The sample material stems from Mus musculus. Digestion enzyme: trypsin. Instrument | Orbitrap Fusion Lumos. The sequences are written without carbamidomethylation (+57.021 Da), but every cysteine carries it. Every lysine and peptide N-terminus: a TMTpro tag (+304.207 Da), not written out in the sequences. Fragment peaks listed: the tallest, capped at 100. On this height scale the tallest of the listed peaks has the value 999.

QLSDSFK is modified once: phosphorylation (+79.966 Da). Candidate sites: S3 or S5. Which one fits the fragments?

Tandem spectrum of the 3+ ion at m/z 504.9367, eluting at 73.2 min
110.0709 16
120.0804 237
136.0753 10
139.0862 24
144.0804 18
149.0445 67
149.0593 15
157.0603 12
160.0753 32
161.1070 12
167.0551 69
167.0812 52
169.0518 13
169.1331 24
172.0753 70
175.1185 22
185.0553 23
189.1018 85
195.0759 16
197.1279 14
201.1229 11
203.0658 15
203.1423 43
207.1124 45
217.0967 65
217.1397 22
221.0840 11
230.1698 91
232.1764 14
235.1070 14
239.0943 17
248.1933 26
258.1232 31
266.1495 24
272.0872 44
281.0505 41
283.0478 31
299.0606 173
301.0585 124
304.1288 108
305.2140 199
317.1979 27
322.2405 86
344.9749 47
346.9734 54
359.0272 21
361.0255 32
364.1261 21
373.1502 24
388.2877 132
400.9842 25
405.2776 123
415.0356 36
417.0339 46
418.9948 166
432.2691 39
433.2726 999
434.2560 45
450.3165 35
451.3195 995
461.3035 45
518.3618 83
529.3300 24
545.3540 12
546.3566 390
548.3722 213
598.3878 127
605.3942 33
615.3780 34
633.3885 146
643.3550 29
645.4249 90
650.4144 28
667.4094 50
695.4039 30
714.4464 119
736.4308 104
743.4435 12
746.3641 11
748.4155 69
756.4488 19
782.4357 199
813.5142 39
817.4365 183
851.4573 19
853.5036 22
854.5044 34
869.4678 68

Agreement with b3 at 633.3885 and b4 at 748.4155 is found for S5 but not for S3. The site is S5, and the peptide is written QLSDS[Phospho]FK.

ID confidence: 0.99
Peak assignments: 451.3195 = y1, 598.3878 = y2, 433.2726 = b1, 546.3566 = b2, 633.3885 = b3, 748.4155 = b4, 667.4094 = y3-98, 782.4357 = y4-98, 869.4678 = y5-98, 529.3300 = b2-17, 615.3780 = b3-18, 817.4365 = b5-98, 405.2776 = a1, 518.3618 = a2, 605.3942 = a3, 185.0553 = int. SD-18, 201.1229 = int. LS, 203.0658 = int. SD, 120.0804 = imm(F), 305.2140 = cleaved tag